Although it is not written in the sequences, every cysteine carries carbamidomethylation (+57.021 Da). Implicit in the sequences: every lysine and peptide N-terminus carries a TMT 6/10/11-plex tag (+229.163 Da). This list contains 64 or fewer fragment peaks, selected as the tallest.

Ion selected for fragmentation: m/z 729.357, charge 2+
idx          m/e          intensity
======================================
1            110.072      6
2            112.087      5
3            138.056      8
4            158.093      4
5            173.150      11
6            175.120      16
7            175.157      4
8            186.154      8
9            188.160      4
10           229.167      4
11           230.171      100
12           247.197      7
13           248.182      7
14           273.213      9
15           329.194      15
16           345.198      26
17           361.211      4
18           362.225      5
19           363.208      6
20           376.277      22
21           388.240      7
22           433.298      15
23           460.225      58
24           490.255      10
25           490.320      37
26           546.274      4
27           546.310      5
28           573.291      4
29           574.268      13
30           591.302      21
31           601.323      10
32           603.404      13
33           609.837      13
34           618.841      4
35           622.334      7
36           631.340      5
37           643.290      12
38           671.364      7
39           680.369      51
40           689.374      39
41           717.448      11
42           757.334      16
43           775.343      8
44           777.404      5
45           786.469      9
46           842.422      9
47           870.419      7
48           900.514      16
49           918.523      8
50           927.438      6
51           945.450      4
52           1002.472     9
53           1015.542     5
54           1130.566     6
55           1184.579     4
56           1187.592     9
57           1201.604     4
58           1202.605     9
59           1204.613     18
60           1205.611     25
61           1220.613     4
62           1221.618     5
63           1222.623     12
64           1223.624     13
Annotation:
- whole tag, 230.17
- b2, 460.23
- precursor-98^2+, 680.37
- y3, 490.32
- b1, 345.20
- y1, 376.28
- y7-98, 900.51
- b5-98, 757.33
- y2, 433.30
- y4, 603.40
- b3, 574.27
- b4-98, 643.29
- y5, 717.45
- y6-98, 786.47
- b6-98, 870.42
- b7-98, 927.44
- y8-98, 1015.54
- a3, 546.27
Candidate: DDNS[Phospho]NLGGK
Probability correct: 0.99
PTMs: phosphorylation on S4; Molecular formula: C51[13C]8H99N14[15N]2O24P; Monoisotopic mass: 1456.6965 Da; Matched intensity: 51%; Cleavages seen: 8 of 8; Protein: Secretogranin-3 (Scg3, P47867); Protein's organism: Mus musculus; Precursor neutral mass: 1456.699 Da

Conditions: Sampled organism(s): Mus musculus. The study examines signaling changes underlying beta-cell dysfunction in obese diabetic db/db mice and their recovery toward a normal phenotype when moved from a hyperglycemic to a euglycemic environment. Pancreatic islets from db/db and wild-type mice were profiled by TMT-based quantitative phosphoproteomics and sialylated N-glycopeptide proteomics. Experimental condition: strain: C57BL/6J; material: pancreatic islets.